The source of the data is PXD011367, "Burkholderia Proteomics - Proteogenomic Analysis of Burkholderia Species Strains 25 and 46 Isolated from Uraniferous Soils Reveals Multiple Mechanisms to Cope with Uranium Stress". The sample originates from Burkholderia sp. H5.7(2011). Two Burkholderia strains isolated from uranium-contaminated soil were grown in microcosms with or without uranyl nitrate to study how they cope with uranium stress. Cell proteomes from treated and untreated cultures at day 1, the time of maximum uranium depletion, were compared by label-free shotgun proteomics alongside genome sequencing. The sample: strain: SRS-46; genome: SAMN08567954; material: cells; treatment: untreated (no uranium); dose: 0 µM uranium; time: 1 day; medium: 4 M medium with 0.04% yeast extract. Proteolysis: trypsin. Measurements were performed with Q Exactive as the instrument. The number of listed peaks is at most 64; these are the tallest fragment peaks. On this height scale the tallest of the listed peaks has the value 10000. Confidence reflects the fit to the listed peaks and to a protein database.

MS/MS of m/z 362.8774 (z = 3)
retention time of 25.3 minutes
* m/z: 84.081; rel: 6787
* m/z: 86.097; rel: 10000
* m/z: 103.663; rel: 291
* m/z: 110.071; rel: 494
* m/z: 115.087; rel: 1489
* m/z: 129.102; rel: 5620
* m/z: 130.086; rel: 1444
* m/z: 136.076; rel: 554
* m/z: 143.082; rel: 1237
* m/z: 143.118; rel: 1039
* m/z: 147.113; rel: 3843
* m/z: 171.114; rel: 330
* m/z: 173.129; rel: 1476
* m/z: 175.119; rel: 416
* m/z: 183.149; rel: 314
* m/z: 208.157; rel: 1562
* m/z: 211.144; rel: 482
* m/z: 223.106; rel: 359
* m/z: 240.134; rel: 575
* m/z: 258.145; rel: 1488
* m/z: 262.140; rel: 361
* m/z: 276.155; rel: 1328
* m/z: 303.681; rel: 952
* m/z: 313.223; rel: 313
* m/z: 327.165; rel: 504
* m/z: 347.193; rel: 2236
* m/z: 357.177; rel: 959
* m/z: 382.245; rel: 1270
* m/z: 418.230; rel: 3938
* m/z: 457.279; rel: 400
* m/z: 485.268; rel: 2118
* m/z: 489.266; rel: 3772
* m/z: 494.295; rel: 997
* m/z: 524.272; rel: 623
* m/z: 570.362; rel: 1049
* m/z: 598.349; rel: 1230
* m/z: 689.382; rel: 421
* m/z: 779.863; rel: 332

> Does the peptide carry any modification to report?
No, none to report.

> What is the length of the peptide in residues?
11 residues in total.

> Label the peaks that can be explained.
147.113: y1, 276.155: y2, 347.193: y3, 418.230: y4, 489.266: y5, 313.223: b3, 485.268: b5, 129.102: y1-H2O, 130.086: y1-NH3, 258.145: y2-H2O, 457.279: a5, 115.087: internal AA-CO, 143.082: internal AA, 143.118: internal GL-CO, 171.114: internal GL, 357.177: internal IADG, 84.081: immonium K-NH3, 86.097: immonium L/I

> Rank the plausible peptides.
KIADGLAAAEK
Match probability: 99%